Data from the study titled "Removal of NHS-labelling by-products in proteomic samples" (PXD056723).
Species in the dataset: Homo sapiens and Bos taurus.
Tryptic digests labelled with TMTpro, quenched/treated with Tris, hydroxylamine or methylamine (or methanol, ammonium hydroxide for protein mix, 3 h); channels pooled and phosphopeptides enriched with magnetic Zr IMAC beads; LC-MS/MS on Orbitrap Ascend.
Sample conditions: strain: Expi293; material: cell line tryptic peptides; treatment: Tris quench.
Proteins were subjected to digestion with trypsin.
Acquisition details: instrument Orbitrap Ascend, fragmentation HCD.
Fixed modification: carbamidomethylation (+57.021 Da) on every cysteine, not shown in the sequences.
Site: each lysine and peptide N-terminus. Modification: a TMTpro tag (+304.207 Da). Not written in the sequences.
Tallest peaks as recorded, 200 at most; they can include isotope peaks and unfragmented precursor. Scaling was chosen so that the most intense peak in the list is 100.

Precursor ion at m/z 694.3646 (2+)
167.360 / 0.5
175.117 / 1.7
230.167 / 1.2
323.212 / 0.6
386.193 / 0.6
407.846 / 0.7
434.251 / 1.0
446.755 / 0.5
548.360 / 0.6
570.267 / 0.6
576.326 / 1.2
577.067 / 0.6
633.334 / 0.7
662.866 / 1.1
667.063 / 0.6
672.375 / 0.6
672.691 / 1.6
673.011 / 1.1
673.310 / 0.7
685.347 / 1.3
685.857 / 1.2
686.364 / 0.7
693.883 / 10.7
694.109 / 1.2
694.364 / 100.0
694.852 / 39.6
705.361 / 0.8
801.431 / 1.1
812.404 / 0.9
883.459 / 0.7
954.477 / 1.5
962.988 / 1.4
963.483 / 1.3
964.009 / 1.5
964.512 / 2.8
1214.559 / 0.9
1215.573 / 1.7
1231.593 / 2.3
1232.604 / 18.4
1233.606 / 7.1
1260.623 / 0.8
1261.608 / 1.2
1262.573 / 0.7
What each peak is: 175.117 [y(1)], 812.404 [y(8)], 954.477 [y(10)], 434.251 [b(1)], 576.326 [b(3)], 801.431 [b(6)], 570.267 [y(5)-NH3], 685.347 [prec-H2O²⁺], 694.364 [prec²⁺]
ID: EAAGPAPSPMR
Confidence in the match: 0.99
Elemental formula: C53[13C]7H99N15[15N]2O18S
Calculated monoisotopic mass: 1386.7250 Da
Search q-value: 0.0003
Measured neutral mass: 1386.715 Da
Order not shown by the fragments: G4-A6, P7-M10